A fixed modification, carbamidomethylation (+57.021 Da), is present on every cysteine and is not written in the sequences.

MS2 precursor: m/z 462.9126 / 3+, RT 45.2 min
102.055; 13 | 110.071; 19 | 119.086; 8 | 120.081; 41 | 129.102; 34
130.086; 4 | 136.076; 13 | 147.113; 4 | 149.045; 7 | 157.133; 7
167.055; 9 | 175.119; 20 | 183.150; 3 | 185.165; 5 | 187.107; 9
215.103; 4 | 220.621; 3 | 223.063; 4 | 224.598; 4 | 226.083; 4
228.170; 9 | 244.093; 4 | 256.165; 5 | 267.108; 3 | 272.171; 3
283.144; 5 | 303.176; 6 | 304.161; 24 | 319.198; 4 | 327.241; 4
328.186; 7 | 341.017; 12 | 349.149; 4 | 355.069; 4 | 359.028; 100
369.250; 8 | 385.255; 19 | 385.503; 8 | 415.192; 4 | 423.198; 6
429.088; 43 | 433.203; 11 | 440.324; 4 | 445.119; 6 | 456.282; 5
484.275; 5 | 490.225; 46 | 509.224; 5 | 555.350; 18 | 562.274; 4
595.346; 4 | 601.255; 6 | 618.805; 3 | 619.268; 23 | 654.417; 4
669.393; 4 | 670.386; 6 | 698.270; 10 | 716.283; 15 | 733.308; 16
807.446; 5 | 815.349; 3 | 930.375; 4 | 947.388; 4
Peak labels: 102.055: imm E | 175.119: y_1 | 228.170: b_2 | 304.161: y_2 | 319.198: b_6-NH3++ | 327.241: b_3 | 328.186: internal VLD | 415.192: y_3-H2O | 433.203: y_3 | 440.324: b_4 | 456.282: internal KVLD | 490.225: y_4 | 555.350: b_5 | 601.255: y_5-H2O | 619.268: y_5 | 654.417: b_6 | 716.283: y_6-NH3 | 733.308: y_6 | 815.349: y_7-NH3 | 930.375: y_8-NH3
Possible peptides: {"VKVLDVNEGEER": 0.99}
Formula: C58H99N17O22 | Mass error: +0.7 ppm | Intensity explained: 34% | Backbone bonds with an ion: 10 of 11 | From protein: 30S ribosomal protein S1 (rpsA, A0ABN3ZBF6) | Position in protein: 325-336 | Taxon: Bacillus atrophaeus | Residues whose order the peaks leave open: V1-K2

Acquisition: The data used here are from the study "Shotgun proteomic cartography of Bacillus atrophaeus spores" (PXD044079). Derived from Bacillus atrophaeus ATCC 9372. Sample details: strain: ATCC 9372; material: spores; extract: SDS-PAGE single band, trypsin digest. Proteolysis was carried out with trypsin. Recorded on Q Exactive HF.